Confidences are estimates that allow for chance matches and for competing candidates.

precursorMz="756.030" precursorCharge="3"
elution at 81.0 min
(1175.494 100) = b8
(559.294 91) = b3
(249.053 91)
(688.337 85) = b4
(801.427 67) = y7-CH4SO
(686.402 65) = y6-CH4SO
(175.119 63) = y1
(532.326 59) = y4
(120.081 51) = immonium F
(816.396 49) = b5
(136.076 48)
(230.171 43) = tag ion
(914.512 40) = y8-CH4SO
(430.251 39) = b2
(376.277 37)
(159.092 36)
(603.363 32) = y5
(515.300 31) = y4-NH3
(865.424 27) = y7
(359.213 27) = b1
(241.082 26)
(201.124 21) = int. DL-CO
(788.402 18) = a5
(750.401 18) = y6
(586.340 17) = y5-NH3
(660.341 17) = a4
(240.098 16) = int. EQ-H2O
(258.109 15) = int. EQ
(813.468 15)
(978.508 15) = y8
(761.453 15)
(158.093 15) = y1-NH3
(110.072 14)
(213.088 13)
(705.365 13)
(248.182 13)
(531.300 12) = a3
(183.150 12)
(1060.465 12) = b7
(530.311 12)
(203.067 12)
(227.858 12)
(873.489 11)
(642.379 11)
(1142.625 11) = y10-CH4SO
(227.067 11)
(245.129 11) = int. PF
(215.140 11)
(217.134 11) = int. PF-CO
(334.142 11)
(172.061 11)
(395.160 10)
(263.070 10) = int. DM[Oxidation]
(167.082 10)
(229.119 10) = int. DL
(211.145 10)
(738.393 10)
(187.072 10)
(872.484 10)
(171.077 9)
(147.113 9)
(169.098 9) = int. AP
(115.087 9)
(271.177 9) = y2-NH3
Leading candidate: [TMT6plex]-EAEEQEDDLLDM[Oxidation]APFLR (firm)
Observed mass: 2265.068 Da; Residues the ladder does not order: E6-D7, P14-L16

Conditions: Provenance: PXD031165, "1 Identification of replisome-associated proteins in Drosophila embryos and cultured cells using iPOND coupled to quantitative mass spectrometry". Species of origin: Drosophila melanogaster. The sample: extract: iPOND streptavidin pull-down of EdU-labelled nascent chromatin; multiplexed conditions: EdU pulse and thymidine chase replicates. Digested with trypsin. Fragmentation type: HCD.